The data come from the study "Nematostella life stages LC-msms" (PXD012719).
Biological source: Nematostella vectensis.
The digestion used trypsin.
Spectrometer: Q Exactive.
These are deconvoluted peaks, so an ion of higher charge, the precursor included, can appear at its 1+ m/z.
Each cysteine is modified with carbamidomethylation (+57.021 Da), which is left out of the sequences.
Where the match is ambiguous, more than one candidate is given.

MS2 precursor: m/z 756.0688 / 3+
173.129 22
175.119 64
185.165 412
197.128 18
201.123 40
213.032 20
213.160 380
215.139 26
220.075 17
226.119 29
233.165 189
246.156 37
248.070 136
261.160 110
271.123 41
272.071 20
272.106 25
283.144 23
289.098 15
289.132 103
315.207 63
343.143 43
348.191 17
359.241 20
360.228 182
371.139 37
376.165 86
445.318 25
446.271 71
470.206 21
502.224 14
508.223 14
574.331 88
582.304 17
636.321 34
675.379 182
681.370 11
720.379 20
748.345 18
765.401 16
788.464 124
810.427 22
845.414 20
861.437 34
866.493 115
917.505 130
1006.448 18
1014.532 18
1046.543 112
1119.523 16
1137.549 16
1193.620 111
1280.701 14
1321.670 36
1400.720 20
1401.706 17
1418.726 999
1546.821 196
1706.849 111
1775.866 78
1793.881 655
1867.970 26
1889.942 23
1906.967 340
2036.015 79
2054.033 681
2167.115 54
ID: VLFISCKPQFEELTQSLAR
P(correct): 0.99
Other candidates: n/a
Molecular formula: C102H164N26O30S | Calculated mass: 2265.1827 Da | Error: +0.8 ppm | Protein: Small ribosomal subunit protein uS2m (NEMVEDRAFT_v1g2729, A7SZR8) | Residues: 76-94 | Order not fixed by the main ion series: none
Fragment matches: 173.129 -> internal IS-CO, 175.119 -> y1, 185.165 -> a2, 197.128 -> internal LT-H2O, 201.123 -> internal IS, 213.160 -> b2, 215.139 -> internal LT, 220.075 -> internal SC-CO, 226.119 -> internal PQ, 233.165 -> internal LF-CO, 246.156 -> y2, 248.070 -> internal SC, 261.160 -> internal LF, 289.132 -> internal CK, 348.191 -> internal FIS, 359.241 -> y3, 360.228 -> b3, 376.165 -> internal SCK, 446.271 -> y4, 508.223 -> internal FISC, 574.331 -> y5, 675.379 -> y6, 720.379 -> b6, 765.401 -> y13-NH3++, 788.464 -> y7, 845.414 -> y14-NH3++, 917.505 -> y8, 1046.543 -> y9, 1193.620 -> y10, 1321.670 -> y11, 1400.720 -> y12-H2O, 1401.706 -> y12-NH3, 1418.726 -> y12, 1546.821 -> y13, 1706.849 -> y14, 1775.866 -> y15-H2O, 1793.881 -> y15, 1889.942 -> b16-H2O, 1906.967 -> y16, 2036.015 -> y17-H2O, 2054.033 -> y17, 2167.115 -> y18